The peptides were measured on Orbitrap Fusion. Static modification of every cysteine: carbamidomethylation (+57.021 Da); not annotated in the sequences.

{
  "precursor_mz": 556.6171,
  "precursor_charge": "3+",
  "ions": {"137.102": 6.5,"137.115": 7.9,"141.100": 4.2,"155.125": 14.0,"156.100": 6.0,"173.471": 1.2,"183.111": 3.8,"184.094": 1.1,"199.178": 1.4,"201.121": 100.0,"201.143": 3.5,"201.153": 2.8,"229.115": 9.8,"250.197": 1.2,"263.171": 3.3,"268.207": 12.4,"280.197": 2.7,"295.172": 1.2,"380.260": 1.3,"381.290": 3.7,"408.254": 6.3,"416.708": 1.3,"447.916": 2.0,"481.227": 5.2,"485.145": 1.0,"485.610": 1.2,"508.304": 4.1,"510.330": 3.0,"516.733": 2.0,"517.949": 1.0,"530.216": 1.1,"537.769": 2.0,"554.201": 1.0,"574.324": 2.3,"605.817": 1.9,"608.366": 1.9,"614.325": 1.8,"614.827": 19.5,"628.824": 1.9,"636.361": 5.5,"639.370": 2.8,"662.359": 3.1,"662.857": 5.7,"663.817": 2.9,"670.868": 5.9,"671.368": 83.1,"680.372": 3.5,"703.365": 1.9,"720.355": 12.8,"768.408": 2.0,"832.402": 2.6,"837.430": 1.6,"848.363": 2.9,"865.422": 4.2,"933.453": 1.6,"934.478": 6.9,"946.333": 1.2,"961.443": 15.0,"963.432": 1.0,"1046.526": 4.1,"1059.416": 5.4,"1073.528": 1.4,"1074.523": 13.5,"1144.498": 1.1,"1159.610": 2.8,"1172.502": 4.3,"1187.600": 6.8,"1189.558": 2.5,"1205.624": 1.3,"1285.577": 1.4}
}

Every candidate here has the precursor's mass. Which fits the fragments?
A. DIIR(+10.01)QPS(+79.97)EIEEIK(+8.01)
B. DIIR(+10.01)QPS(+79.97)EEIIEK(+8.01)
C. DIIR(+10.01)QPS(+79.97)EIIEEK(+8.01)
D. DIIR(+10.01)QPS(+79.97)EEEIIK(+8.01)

D = DIIR(+10.01)QPS(+79.97)EEEIIK(+8.01).

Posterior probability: 0.99
Fragment annotation:
201.121: a2
671.368: y11-H3PO4++
614.827: y10-H3PO4++
155.125: y1
720.355: y11++
268.207: y2
229.115: b2
137.115: y1-H2O
934.478: y8-H3PO4
408.254: int(IR(+10.01)Q)
636.361: b5
508.304: b4
381.290: y3
510.330: y4
663.817: y10++
639.370: y5
280.197: int(IR(+10.01))
1189.558: b10-H3PO4
516.733: y8++
768.408: y6
608.366: a5
837.430: y7-H3PO4
295.172: int(R(+10.01)Q)
250.197: y2-H2O